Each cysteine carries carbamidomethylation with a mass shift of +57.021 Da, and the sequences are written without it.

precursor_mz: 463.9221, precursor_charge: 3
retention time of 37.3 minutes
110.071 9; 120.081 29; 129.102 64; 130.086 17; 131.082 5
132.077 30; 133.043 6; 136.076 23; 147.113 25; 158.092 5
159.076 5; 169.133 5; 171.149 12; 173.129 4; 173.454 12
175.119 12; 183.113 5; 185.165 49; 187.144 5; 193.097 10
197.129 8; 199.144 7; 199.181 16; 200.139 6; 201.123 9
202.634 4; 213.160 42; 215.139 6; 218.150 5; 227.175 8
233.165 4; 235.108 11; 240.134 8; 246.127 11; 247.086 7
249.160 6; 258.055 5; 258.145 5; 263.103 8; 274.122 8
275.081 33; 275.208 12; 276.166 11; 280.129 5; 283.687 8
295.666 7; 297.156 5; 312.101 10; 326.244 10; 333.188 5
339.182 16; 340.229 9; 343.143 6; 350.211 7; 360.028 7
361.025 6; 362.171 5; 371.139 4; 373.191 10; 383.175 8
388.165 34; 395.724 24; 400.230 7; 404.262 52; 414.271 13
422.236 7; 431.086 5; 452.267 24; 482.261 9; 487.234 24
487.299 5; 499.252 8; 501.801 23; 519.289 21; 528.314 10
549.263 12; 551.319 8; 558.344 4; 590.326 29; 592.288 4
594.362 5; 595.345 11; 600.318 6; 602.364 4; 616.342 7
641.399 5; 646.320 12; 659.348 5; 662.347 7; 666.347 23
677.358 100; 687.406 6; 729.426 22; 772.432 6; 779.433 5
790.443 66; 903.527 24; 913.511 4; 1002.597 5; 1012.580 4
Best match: NCLVILSADTRK - confident, 99%
Modified residues: only the fixed ones
Molecular formula: C58H104N18O19S
Backbone bonds with an ion: 9 of 11
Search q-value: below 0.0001
Species: Sulfurospirillum multivorans
Residues the ladder does not order: N1-C2, T10-R11
Peak annotations: y1-H2O+ at 129.102; y1-NH3+ at 130.086; int(SA-CO) at 131.082; immonium C(cam) at 133.043; y1+ at 147.113; int(SA) at 159.076; int(LS-CO) at 173.129; int(LS-H2O) at 183.113; int(LV-CO) at 185.165; int(IL-CO) at 199.181; int(LS) at 201.123; y3++ at 202.634; int(LV) at 213.160; int(IL) at 227.175; int(CL-CO) at 246.127; a2+ at 247.086; b2-NH3+ at 258.055; int(CL) at 274.122; b2+ at 275.081; y5++ at 295.666; int(LVI) at 326.244; y6++ at 339.182; b3-NH3+ at 371.139; int(CLV) at 373.191; b3+ at 388.165; y7++ at 395.724; y3+ at 404.262; y8++ at 452.267; b4+ at 487.234; y9++ at 501.801; y4+ at 519.289; y10++ at 558.344; y5+ at 590.326; b5+ at 600.318; y6-H2O+ at 659.348; y6+ at 677.358; y7-H2O+ at 772.432; y7+ at 790.443; y8+ at 903.527; y9+ at 1002.597

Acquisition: Organisms in this study: Sulfurospirillum multivorans and Sulfurospirillum cavolei NBRC 109482. Experimental condition: material: cells; extract: crude extract, short SDS gel cleanup. Cleaved with trypsin. Spectra were acquired by HCD fragmentation; the instrument was Orbitrap Fusion.